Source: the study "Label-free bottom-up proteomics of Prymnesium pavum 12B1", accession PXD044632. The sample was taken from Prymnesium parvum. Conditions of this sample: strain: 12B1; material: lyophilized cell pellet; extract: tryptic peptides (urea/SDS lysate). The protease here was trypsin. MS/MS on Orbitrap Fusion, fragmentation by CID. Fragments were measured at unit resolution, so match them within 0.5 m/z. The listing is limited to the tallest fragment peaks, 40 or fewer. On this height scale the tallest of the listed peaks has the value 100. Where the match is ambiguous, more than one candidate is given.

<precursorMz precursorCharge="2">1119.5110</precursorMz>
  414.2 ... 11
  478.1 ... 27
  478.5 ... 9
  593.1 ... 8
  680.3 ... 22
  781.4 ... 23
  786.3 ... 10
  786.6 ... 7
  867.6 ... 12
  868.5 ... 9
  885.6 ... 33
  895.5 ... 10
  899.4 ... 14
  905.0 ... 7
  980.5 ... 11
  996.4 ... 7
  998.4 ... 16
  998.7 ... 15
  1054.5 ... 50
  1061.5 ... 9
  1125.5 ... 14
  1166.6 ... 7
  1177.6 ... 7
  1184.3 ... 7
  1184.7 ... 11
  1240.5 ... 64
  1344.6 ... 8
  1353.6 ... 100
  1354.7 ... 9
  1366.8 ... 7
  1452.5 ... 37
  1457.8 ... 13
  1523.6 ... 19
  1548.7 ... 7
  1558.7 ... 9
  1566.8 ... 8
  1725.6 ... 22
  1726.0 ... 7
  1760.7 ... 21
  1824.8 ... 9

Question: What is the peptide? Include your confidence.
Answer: VADQVSDAVLDAC(cam)LTSDPM(ox)SK
How sure: 0.99

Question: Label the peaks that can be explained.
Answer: b4 414.2; y4 478.1; y5 593.1; y6 680.3; y7 781.4; b8 786.3; b9-H2O 867.6; b9 885.6; b10-H2O 980.5; b10 998.4; y9 1054.5; y10 1125.5; b12-H2O 1166.6; b12 1184.7; y11 1240.5; b13 1344.6; y12 1353.6; y12+i 1354.7; y13 1452.5; b14 1457.8; y14 1523.6; b15 1558.7; y16 1725.6; b17 1760.7; y17 1824.8

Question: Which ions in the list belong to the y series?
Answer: y4, y5, y6, y7, y9, y10, y11, y12, y13, y14, y16 and y17.

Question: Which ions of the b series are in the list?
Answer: b4, b8, b9, b10, b12, b13, b14, b15 and b17.

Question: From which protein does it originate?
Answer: methionine adenosyltransferase (AB1Y20_005107, A0AB34J5M7), residues 30 to 50.